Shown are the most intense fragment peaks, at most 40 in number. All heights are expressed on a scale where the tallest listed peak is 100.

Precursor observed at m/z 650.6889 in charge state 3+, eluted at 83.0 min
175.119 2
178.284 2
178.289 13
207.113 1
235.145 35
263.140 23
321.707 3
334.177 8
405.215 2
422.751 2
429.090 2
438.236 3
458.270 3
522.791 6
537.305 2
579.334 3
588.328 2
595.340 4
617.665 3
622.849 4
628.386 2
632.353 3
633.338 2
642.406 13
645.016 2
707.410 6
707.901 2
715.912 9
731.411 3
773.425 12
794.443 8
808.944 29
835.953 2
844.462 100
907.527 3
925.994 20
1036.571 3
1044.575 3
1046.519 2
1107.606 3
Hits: {"VYAADQLFATLDPTLRR": "almost certain, 99%"}
Chemical formula: C88H140N24O26
Calculated mass: 1949.0371 Da
Precursor mass error: +4.0 ppm
Intensity explained: 76%
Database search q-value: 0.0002
Taxon: Escherichia coli
Neutral mass: 1949.045 Da
Order taken from the database: Q6-L7, F8-D12, P13-R16
Peak annotations: [(175.12, "y1"), (642.41, "y5"), (321.71, "y5²⁺"), (595.34, "y10²⁺"), (715.91, "y12²⁺"), (773.43, "y13²⁺"), (808.94, "y14²⁺"), (844.46, "y15²⁺"), (925.99, "y16²⁺"), (617.67, "y16³⁺"), (263.14, "b2"), (334.18, "b3"), (405.22, "b4"), (835.95, "y15-NH3²⁺"), (235.15, "a2"), (645.02, "precursor-NH3³⁺")]

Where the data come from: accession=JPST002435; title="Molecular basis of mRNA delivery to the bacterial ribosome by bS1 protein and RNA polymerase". The sample material stems from Escherichia coli. Conditions of this sample: fraction: peptide SEC fraction 9. Enzymatic digestion was performed using trypsin. Acquisition details: instrument Orbitrap Fusion Lumos, fragmentation HCD.